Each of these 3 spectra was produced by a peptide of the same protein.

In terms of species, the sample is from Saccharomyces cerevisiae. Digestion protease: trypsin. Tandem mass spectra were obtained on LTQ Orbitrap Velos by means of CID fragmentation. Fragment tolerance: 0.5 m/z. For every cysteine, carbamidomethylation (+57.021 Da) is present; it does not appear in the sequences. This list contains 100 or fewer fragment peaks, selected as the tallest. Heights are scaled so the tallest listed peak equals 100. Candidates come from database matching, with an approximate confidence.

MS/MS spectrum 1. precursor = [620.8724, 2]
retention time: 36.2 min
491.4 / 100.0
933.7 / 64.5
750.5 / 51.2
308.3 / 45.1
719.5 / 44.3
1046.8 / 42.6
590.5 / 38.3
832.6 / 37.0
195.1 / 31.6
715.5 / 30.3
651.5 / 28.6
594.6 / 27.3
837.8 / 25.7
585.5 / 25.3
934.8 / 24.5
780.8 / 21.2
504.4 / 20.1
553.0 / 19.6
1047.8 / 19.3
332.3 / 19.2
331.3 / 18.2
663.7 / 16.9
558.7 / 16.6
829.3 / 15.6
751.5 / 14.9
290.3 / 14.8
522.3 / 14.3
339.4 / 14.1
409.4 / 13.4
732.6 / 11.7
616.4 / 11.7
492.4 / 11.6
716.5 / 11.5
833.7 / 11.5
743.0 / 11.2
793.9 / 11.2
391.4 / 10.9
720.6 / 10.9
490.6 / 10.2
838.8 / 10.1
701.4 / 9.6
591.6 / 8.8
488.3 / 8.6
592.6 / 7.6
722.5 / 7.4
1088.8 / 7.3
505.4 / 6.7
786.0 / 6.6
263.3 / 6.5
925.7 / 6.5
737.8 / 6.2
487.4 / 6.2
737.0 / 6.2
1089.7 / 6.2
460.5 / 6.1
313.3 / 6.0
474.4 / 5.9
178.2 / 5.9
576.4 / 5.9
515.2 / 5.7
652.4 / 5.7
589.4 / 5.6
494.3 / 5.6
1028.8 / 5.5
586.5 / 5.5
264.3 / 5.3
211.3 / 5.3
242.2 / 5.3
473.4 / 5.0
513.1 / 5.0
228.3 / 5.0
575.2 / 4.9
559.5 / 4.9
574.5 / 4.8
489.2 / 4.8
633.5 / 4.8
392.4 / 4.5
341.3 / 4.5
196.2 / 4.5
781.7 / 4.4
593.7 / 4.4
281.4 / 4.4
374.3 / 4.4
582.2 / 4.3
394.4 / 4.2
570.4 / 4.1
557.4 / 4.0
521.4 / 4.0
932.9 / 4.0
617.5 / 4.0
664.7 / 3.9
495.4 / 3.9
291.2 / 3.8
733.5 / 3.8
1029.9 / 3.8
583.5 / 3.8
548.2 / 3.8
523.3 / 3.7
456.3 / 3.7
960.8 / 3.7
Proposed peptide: GHLTLEVPLQK(+6) (firm)
Peak identities:
m/z 281.4: y2
m/z 394.4: y3
m/z 491.4: y4
m/z 590.5: y5
m/z 719.5: y6
m/z 832.6: y7
m/z 933.7: y8
m/z 1046.8: y9
m/z 195.1: b2
m/z 308.3: b3
m/z 409.4: b4
m/z 522.3: b5
m/z 651.5: b6
m/z 750.5: b7
m/z 1088.8: b10
m/z 263.3: y2-H2O
m/z 473.4: y4-H2O
m/z 474.4: y4-NH3
m/z 1028.8: y9-H2O
m/z 290.3: b3-H2O
m/z 391.4: b4-H2O
m/z 504.4: b5-H2O
m/z 633.5: b6-H2O
m/z 732.6: b7-H2O
m/z 722.5: a7
m/z 492.4: y4 M+1
m/z 505.4: b5-H2O M+1
m/z 523.3: b5 M+1
m/z 591.6: y5 M+1
m/z 652.4: b6 M+1
m/z 720.6: y6 M+1
m/z 733.5: b7-H2O M+1
m/z 751.5: b7 M+1
m/z 833.7: y7 M+1
m/z 934.8: y8 M+1
m/z 1029.9: y9-H2O M+1
m/z 1047.8: y9 M+1
m/z 1089.7: b10 M+1

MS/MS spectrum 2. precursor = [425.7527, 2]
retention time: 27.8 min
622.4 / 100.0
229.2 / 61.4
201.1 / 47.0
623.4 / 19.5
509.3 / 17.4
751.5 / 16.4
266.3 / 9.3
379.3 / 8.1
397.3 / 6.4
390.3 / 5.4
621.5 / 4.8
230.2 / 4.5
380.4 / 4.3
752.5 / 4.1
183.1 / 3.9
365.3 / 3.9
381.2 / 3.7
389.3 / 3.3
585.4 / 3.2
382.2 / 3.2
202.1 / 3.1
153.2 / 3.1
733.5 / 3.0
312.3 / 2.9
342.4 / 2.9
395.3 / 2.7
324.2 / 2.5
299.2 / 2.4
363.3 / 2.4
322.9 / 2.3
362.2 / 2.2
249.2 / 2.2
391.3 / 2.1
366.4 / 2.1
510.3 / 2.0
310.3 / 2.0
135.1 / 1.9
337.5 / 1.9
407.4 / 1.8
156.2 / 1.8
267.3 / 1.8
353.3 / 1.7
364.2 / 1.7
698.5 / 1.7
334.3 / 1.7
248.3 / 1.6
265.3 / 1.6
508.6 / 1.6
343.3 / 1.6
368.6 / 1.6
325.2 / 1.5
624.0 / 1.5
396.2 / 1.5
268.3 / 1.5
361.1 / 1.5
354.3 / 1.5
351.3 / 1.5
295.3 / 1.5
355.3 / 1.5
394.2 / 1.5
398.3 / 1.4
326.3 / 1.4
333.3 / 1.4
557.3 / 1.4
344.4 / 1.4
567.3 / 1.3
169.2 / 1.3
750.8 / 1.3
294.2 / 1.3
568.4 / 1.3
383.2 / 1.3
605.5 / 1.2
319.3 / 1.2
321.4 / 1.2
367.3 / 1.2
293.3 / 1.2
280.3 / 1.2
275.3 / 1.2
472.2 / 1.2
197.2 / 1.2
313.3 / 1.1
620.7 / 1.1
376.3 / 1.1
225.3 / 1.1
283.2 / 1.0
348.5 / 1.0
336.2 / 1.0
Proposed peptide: VEINELK(+6) (firm)
Peak identities:
m/z 153.2: y1
m/z 266.3: y2
m/z 395.3: y3
m/z 509.3: y4
m/z 622.4: y5
m/z 751.5: y6
m/z 229.2: b2
m/z 342.4: b3
m/z 585.4: b5
m/z 249.2: y2-NH3
m/z 733.5: y6-H2O
m/z 324.2: b3-H2O
m/z 201.1: a2
m/z 510.3: y4 M+1
m/z 623.4: y5 M+1
m/z 752.5: y6 M+1

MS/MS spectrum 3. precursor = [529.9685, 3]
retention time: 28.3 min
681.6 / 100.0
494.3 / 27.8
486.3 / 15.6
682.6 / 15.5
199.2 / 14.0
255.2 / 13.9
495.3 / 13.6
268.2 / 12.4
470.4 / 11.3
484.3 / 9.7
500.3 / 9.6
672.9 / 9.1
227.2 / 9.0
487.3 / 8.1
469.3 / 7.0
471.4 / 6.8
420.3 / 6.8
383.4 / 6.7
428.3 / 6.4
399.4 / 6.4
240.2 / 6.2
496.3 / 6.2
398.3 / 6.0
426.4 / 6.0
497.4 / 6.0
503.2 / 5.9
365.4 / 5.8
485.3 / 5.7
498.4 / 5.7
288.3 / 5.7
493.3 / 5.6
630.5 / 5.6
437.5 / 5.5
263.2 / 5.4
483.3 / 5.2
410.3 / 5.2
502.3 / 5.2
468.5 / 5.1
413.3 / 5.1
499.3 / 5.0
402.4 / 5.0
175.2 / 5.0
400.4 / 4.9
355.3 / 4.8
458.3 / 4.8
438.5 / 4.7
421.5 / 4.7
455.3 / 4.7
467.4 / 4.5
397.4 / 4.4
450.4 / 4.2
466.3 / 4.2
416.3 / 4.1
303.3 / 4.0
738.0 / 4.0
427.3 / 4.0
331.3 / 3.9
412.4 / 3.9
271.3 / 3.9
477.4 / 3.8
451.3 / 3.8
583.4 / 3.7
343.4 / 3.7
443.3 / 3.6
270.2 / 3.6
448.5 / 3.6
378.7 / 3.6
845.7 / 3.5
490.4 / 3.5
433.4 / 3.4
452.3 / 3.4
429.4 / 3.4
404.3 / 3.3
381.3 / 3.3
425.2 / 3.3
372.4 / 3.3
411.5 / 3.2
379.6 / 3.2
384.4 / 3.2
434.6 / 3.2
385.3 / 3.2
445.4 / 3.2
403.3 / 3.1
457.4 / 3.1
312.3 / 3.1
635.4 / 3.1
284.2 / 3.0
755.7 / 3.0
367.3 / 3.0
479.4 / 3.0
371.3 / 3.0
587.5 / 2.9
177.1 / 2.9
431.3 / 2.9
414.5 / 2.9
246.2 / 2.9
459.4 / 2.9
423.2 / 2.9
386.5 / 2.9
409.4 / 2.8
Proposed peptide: LISNNNSQK(+6)PYGLK(+6) (good)
Peak identities:
m/z 486.3: y4
m/z 583.4: y5
m/z 681.6: y12(2+)
m/z 227.2: b2
m/z 428.3: b4
m/z 494.3: b9-H2O(2+)
m/z 199.2: a2

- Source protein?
  Mitochondrial metal transporter 1 (MMT1, Q03218).

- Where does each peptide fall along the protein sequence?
  VEINELK (53-59), LISNNNSQKPYGLK (406-419), GHLTLEVPLQK (432-442).

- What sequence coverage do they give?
  Coverage by residue: 32 of 510 (6%).